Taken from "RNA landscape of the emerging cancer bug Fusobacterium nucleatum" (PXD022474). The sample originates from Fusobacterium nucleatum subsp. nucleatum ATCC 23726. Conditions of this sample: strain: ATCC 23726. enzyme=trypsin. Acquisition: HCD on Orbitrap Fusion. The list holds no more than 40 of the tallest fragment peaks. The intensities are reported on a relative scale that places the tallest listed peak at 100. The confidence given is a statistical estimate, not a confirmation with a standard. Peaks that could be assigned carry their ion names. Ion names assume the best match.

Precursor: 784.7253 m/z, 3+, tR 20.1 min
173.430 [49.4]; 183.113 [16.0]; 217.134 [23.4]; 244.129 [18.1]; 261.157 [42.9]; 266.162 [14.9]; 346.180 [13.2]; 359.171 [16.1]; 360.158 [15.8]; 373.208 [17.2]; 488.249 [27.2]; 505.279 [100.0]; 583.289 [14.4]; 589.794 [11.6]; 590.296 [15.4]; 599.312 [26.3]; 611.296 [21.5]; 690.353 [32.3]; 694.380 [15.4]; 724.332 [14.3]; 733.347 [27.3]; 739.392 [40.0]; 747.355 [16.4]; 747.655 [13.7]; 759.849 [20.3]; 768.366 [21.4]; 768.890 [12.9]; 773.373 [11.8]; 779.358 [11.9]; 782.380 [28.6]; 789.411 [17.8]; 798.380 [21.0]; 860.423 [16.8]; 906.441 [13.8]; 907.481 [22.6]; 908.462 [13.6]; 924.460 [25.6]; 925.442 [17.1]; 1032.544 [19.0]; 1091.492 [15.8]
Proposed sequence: no reliable match
Observed mass: 2351.154 Da